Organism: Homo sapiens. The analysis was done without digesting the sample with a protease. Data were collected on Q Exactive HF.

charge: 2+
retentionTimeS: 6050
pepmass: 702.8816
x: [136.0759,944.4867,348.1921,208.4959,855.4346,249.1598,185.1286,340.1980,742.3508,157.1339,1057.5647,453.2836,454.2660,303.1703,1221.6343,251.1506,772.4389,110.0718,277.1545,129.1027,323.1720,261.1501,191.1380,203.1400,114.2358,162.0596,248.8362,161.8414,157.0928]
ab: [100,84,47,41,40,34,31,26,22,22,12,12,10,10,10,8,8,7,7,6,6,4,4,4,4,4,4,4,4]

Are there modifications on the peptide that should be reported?
No reportable modification.

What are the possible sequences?
#1 ALYIGDGYVIHLA: very high

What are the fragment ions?
110.0718,immonium H
136.0759,immonium Y
157.1339,a2
185.1286,b2
203.1400,y2
249.1598,int. LY-CO
251.1506,int. IH
277.1545,int. LY
340.1980,y3
348.1921,b3
453.2836,y4
772.4389,y7
944.4867,y9
1057.5647,y10

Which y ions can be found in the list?
y2, y3, y4, y7, y9 and y10.